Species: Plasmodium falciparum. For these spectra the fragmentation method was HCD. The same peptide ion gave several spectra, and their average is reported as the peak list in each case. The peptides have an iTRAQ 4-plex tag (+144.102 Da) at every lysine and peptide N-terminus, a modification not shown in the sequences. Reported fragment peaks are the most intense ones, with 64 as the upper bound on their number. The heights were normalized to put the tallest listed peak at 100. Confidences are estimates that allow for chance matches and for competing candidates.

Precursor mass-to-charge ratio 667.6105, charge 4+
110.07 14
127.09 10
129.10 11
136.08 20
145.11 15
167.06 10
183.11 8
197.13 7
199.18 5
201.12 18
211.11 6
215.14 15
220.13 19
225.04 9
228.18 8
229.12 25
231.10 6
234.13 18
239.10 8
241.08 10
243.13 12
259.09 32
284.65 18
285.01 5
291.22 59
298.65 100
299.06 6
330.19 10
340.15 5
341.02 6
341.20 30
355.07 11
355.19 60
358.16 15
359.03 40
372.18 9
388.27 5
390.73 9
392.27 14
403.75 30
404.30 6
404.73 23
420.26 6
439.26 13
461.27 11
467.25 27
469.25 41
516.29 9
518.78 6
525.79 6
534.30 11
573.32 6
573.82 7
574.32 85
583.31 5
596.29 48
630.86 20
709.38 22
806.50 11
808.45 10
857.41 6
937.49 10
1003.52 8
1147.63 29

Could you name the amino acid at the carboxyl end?
Lysine [K].

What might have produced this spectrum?
GQHEIVEVEEILPEDKNEK
Match confidence: secure

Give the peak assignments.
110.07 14 imm. H
127.09 10 none
129.10 11 none
136.08 20 none
145.11 15 whole tag
167.06 10 none
183.11 8 none
197.13 7 none
199.18 5 none
201.12 18 int. VE-CO
211.11 6 int. VE-H2O
215.14 15 int. EI-CO
220.13 19 none
225.04 9 none
228.18 8 none
229.12 25 int. VE
231.10 6 int. EE-CO
234.13 18 b3++
239.10 8 none
241.08 10 int. EE-H2O
243.13 12 int. EI
259.09 32 int. EE
284.65 18 none
285.01 5 none
291.22 59 y1
298.65 100 b4++
299.06 6 none
330.19 10 b2
340.15 5 int. EVE-H2O
341.02 6 none
341.20 30 none
355.07 11 none
355.19 60 b5++
358.16 15 int. EVE
359.03 40 none
372.18 9 int. EEI
388.27 5 none
390.73 9 none
392.27 14 none
403.75 30 y4++
404.30 6 none
404.73 23 b6++
420.26 6 y2
439.26 13 a3
461.27 11 y5++
467.25 27 b3
469.25 41 b7++
516.29 9 y3-H2O
518.78 6 b8++
525.79 6 y6++
534.30 11 y3
573.32 6 none
573.82 7 none
574.32 85 y7++
583.31 5 b9++
596.29 48 b4
630.86 20 y8++
709.38 22 b5
806.50 11 y4
808.45 10 b6
857.41 6 int. PEDKNE
937.49 10 b7
1003.52 8 none
1147.63 29 y7

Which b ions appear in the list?
b2, b3, b4, b5, b6, b7, b8 and b9.